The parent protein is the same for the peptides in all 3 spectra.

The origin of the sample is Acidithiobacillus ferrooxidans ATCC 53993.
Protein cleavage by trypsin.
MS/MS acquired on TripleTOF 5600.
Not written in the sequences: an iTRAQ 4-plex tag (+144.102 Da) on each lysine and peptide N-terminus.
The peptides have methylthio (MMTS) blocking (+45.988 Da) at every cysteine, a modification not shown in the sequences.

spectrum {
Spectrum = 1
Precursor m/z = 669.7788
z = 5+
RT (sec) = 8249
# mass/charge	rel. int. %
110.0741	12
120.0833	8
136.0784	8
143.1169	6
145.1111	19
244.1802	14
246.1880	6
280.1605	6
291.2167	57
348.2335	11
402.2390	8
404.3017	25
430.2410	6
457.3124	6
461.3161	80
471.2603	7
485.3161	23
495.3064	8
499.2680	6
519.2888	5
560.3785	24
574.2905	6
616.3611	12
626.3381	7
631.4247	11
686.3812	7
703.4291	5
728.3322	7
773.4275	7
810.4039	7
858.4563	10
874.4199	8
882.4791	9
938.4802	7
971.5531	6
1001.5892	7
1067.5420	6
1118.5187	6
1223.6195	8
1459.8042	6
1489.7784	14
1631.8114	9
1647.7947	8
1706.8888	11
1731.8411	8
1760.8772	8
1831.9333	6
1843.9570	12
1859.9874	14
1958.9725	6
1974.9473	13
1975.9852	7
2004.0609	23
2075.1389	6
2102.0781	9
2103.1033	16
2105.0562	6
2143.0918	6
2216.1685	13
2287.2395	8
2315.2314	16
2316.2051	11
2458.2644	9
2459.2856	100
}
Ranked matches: {"VLQMHANERHEIKEVLAGDIAAAVGLK": "99%"}
Interpreted peaks: immonium H 110.0741, b1 244.1802, y1 291.2167, y2 404.3017, y3 461.3161, b3 485.3161, y4 560.3785, b4 616.3611, y5 631.4247, b7 938.4802, y9 1001.5892, b8 1067.5420, b9 1223.6195, b14 2004.0609, a15 2075.1389, b15 2103.1033, b16 2216.1685, b17 2287.2395, b19 2459.2856

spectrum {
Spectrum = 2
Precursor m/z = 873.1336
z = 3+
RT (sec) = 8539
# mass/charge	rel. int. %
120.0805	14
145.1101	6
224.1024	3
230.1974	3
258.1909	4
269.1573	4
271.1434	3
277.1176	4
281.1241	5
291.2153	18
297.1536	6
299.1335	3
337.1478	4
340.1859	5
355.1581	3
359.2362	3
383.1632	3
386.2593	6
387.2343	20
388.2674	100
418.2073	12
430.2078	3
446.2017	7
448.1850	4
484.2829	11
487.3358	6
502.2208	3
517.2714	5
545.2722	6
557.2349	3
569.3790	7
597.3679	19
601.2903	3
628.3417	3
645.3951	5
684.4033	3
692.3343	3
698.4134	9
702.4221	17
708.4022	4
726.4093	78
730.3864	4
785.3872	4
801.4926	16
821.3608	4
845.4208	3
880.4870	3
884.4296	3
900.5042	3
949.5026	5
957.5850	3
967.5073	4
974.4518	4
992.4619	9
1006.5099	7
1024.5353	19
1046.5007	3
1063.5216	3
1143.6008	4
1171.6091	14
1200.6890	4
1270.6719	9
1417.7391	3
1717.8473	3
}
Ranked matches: {"LEPLEPGSGFVFENGVVGGTVPK": "99%"}
Interpreted peaks: immonium F 120.0805, whole tag 145.1101, a1 230.1974, b1 258.1909, internal-FE 277.1176, y1 291.2153, internal-PGSG 299.1335, internal-EPL 340.1859, a2 359.2362, b2 387.2343, y2 388.2674, internal-PGSGF 446.2017, b3 484.2829, y3 487.3358, internal-PGSGFV 545.2722, a4 569.3790, b4 597.3679, y5 645.3951, y6-18 684.4033, a5 698.4134, y6 702.4221, b5-18 708.4022, b5 726.4093, y7 801.4926, b7 880.4870, b8-18 949.5026, y9 957.5850, b8 967.5073, b9-18 1006.5099, b9 1024.5353, b10 1171.6091, b11 1270.6719, b12 1417.7391, b15 1717.8473

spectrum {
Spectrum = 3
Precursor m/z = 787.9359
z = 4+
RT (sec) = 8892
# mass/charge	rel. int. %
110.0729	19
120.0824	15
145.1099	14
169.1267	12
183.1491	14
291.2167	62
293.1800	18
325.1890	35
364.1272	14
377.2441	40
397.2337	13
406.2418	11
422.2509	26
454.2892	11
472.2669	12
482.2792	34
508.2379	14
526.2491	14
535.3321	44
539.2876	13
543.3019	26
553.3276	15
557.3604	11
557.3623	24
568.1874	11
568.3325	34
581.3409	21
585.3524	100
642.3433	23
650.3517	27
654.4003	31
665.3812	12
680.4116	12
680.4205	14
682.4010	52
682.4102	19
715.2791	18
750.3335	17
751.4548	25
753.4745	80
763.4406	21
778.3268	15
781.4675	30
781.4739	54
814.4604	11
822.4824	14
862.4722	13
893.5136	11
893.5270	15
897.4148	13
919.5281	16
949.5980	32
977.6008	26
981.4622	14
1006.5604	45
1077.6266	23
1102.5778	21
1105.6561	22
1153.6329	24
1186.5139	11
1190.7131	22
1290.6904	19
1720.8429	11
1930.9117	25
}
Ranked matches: {"LRGNPVPVQLPIGEEDHFSGVIDLMK": "99%"}
Interpreted peaks: immonium H 110.0729, immonium F 120.0824, y1 291.2167, b4^2 293.1800, y2 422.2509, b3-17 454.2892, internal-PIGEE 526.2491, y3 535.3321, b9^2 553.3276, a4 557.3604, b4-17 568.3325, b4 585.3524, y4 650.3517, b5-17 665.3812, b5 682.4102, a6 753.4745, y5 763.4406, b6 781.4739, y7 919.5281, a8 949.5980, b8 977.6008, y8 1006.5604, b9 1105.6561, y9 1153.6329, y10 1290.6904, y14 1720.8429

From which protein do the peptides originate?
Elongation factor G (fusA, B5ELX6).

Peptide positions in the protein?
LRGNPVPVQLPIGEEDHFSGVIDLMK (162-187), VLQMHANERHEIKEVLAGDIAAAVGLK (362-388), LEPLEPGSGFVFENGVVGGTVPK (520-542).

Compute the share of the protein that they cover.
covered=76; length=699 residues; coverage=11%